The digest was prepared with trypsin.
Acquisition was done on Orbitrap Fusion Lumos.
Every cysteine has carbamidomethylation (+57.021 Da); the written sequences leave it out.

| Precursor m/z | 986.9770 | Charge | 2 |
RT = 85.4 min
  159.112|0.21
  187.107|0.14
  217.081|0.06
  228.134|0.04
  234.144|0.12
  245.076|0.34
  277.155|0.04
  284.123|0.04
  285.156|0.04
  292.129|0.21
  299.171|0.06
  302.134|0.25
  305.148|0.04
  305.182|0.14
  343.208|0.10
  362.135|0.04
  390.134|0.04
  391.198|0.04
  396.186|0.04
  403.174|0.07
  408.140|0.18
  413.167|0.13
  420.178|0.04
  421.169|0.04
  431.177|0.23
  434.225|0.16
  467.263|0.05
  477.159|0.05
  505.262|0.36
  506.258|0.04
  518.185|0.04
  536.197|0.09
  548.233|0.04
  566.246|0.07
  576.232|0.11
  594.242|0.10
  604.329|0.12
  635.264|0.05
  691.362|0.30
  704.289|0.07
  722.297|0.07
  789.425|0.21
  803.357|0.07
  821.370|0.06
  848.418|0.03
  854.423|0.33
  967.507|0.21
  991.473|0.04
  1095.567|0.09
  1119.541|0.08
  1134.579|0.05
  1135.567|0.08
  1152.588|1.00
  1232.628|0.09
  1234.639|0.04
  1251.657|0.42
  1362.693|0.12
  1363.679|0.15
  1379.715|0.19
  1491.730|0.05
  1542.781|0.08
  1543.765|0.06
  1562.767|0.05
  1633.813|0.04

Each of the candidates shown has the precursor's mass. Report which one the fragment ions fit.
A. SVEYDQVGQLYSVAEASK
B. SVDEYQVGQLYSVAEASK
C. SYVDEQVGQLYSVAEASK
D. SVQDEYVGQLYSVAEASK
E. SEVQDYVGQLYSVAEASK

Pick B, SVDEYQVGQLYSVAEASK. b and y ions that find a matching peak: 17 for A, 20 for B, 16 for C, 16 for D and 15 for E.

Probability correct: 0.99
Peak assignments: {"a2": 159.112, "b2": 187.107, "int. DE-CO": 217.081, "int. QV": 228.134, "y2": 234.144, "int. DE": 245.076, "int. LY": 277.155, "b3-H2O": 284.123, "int. QVG": 285.156, "int. YQ": 292.129, "int. GQL": 299.171, "b3": 302.134, "y3": 305.182, "int. YQV": 391.198, "int. DEY": 408.140, "b4-H2O": 413.167, "int. EYQ": 421.169, "b4": 431.177, "y4": 434.225, "y5": 505.262, "int. DEYQ": 536.197, "a5": 566.246, "b5-H2O": 576.232, "b5": 594.242, "y6": 604.329, "y7": 691.362, "b6-H2O": 704.289, "b6": 722.297, "b7-H2O": 803.357, "b7": 821.370, "y8": 854.423, "y9": 967.507, "y10": 1095.567, "b10": 1119.541, "y11-H2O": 1134.579, "y11-NH3": 1135.567, "y11": 1152.588, "y12-NH3": 1234.639, "y12": 1251.657, "y13-NH3": 1362.693, "y13": 1379.715, "y14": 1542.781}